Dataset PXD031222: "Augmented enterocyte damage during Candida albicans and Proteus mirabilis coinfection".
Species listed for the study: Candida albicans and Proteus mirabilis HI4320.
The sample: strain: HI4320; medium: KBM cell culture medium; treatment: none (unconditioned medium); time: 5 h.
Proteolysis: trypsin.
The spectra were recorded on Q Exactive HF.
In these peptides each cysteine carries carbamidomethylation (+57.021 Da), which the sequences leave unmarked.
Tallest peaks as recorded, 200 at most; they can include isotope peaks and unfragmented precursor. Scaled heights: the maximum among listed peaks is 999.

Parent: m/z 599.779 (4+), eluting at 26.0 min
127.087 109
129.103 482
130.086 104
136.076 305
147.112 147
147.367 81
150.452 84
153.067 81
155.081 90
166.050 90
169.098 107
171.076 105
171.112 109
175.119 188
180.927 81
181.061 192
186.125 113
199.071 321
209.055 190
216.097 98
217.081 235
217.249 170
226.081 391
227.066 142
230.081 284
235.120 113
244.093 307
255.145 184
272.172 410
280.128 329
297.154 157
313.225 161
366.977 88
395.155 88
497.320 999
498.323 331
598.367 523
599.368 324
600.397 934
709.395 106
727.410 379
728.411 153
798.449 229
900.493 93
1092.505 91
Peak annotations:
  175.119 y1
  272.172 y2
  497.320 y4
  727.410 y6
  798.449 y7
  244.093 b2
  255.145 y2-NH3
  709.395 y6-H2O
  226.081 b2-H2O
  227.066 b2-NH3
  216.097 a2
  199.071 int(DT-H2O)
  217.081 int(DT)
  498.323 y4 isotope
  728.411 y6 isotope
Possible sequences: {"ENVSTNNHIEDEDTAETPKPR": "90%"}
Calculated mass: 2395.0888 Da | Intensity explained: 43% | Cleavages seen: 6 of 20 | Protein: Conjugal transfer protein (pilX10, B1VJ55) | Residues: 22-42 | Protein's organism: Proteus mirabilis | Measured neutral mass: 2395.087 Da